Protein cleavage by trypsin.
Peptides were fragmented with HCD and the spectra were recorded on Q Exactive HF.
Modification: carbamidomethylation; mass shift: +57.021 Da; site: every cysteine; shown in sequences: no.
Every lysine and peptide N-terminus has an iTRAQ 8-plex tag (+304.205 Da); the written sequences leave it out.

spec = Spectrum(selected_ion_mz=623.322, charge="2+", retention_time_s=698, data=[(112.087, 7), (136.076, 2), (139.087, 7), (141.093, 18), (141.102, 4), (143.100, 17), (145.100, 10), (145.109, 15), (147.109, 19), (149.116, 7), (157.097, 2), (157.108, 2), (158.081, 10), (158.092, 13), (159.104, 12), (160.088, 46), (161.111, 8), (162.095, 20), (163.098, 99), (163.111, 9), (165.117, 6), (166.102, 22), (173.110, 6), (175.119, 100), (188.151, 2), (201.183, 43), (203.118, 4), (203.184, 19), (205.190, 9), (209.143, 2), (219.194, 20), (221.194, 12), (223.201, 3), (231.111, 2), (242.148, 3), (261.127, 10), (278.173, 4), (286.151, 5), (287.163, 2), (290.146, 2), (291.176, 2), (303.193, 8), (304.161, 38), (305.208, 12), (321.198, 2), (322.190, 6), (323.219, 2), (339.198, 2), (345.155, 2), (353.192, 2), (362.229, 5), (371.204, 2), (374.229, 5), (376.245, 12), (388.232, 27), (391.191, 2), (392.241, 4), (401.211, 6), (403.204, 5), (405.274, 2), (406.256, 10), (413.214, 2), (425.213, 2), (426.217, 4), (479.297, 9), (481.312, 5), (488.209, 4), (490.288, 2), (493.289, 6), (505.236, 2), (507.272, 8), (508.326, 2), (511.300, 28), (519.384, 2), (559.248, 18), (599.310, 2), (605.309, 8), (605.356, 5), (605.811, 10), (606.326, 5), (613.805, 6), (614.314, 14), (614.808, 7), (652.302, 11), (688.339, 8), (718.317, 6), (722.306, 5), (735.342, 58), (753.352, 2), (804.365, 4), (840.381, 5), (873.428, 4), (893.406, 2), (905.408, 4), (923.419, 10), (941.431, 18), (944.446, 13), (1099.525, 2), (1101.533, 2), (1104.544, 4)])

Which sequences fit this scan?
TSTFNTDR
Estimated confidence: 0.99
Other possibilities: none in contention

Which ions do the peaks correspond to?
175.12 → y1
290.15 → y2
391.19 → y3
505.24 → y4
652.30 → y5
753.35 → y6
840.38 → y7
406.26 → b1
493.29 → b2
157.11 → y1-H2O
158.09 → y1-NH3
488.21 → y4-NH3
735.34 → y6-H2O
614.31 → precursor-H2O++
614.81 → precursor-NH3++
112.09 → imm(R-NH3)